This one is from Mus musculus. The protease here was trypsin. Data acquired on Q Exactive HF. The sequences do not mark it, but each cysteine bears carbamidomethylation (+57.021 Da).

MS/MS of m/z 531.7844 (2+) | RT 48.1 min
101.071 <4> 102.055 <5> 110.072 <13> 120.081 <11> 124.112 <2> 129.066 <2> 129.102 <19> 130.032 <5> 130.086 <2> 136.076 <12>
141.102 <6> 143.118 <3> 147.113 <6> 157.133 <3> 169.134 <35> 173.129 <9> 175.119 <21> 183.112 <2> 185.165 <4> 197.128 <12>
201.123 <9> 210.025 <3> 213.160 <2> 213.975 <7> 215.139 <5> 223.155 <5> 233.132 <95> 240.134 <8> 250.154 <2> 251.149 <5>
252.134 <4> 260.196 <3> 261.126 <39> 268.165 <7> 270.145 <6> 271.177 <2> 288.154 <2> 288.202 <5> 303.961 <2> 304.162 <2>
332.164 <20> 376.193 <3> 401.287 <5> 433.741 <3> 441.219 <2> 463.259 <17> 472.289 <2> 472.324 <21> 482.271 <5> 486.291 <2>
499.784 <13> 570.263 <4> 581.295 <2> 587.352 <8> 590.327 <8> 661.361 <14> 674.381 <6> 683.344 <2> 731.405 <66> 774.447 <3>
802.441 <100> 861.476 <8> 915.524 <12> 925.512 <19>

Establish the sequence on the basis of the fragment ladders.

Taking the precursor at m/z 531.7844 with its charge of 2+, we get a neutral mass of 1061.554 Da.

y series, read from the C-terminus, starting from water plus a proton (19.018):
y1 175.119: +156.101 = R
y2 288.202: +113.083 = L/I
y3 401.287: +113.085 = L/I
y4 472.324: +71.037 = A
y5 587.352: +115.028 = D
y6 674.381: +87.029 = S
y7 731.405: +57.024 = G
y8 802.441: +71.036 = A
y9 915.524: +113.083 = L/I
Mass difference, last y ion to MH+: 147.04 = M(+15.99)

b ladder, read from the N-terminal end, beginning with a proton (1.007):
b2 261.126: +260.119 = a gap that could be L/I + M(+15.99), or P + Y
b3 332.164: +71.038 = A

Peptide matched to the spectrum: M(+15.99)LAGSDAIIR, computed mass 1061.554 Da. The ladders do not distinguish L from I.

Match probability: 0.99
What each peak is:
- y1, 175.12
- y2, 288.20
- y3, 401.29
- y4, 472.32
- y5, 587.35
- y6, 674.38
- y7, 731.41
- y8, 802.44
- y9, 915.52
- b2, 261.13
- b3, 332.16
- y2-NH3, 271.18
- b2-CH4SO, 197.13
- b3-CH4SO, 268.17
- a2, 233.13
- prec-CH4SO 2+, 499.78
- int(AG-CO), 101.07
- int(AG), 129.07